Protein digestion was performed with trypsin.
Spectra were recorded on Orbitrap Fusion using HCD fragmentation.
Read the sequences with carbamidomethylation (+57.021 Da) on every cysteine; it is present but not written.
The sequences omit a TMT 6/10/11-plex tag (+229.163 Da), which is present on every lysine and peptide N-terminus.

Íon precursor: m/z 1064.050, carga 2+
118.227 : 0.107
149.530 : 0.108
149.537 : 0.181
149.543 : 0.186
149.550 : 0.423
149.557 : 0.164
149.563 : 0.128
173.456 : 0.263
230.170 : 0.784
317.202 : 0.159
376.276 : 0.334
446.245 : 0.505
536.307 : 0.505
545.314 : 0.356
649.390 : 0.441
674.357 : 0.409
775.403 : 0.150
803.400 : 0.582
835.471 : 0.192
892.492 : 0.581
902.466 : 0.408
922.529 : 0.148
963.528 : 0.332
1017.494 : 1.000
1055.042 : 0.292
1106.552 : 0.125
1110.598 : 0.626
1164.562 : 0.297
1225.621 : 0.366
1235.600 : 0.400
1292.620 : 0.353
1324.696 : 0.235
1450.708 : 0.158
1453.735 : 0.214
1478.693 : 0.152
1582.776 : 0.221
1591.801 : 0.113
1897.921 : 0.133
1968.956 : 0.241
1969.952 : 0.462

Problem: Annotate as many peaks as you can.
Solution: y1 +K at 376.28; y2 +C at 536.31; y3 +L at 649.39; y4 +W at 835.47; y5 +G at 892.49; y6 +A at 963.53; y7 +F at 1110.60; y8 +D at 1225.62; y9 +V at 1324.70; y10 +E at 1453.74; y11 +E at 1582.78; b1 +S at 317.20; b2 +E at 446.25; b3 +V at 545.31; b4 +E at 674.36; b5 +E at 803.40; b6 +V at 902.47; b7 +D at 1017.49; b8 +F at 1164.56; b9 +A at 1235.60; b10 +G at 1292.62; b11 +W at 1478.69; a5 at 775.40; a11 at 1450.71; precursor-H2O^2+ at 1055.04; cleaved tag at 230.17

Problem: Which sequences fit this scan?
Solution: SEVEEVDFAGWLCK
Posterior probability: 99%

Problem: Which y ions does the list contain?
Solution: y1, y2, y3, y4, y5, y6, y7, y8, y9, y10 and y11.

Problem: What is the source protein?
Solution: Dual specificity mitogen-activated protein kinase kinase 2 (MAP2K2, P36507), residues 372 to 385.